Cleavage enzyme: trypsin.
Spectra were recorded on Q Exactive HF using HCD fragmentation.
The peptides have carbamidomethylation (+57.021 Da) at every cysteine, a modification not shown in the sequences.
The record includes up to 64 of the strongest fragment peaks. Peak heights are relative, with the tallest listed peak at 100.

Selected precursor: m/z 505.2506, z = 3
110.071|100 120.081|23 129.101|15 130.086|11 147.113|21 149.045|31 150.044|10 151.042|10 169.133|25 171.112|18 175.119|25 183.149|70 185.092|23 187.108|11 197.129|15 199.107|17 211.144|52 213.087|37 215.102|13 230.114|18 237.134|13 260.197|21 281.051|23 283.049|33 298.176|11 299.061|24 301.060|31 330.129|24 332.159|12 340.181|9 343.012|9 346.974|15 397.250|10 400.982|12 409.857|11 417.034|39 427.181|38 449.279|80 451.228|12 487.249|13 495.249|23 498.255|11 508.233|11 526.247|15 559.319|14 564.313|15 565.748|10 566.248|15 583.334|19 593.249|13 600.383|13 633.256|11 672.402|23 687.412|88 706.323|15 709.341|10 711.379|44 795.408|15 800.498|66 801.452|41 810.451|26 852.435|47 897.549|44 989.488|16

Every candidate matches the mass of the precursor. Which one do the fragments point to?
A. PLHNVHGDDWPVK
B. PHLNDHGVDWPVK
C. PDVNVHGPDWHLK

Option C. Ion types: b and y; matched: 2 for A, 1 for B and 9 for C.

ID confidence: 90%
Ion assignments: 147.11: y1+, 260.20: y2+, 397.25: y3+, 583.33: y4+, 795.41: y6+, 852.44: y7+, 989.49: y8+, 495.25: y8++, 213.09: b2+, 129.10: y1-H2O+, 130.09: y1-NH3+, 508.23: b5-NH3+, 185.09: a2+, 110.07: H immonium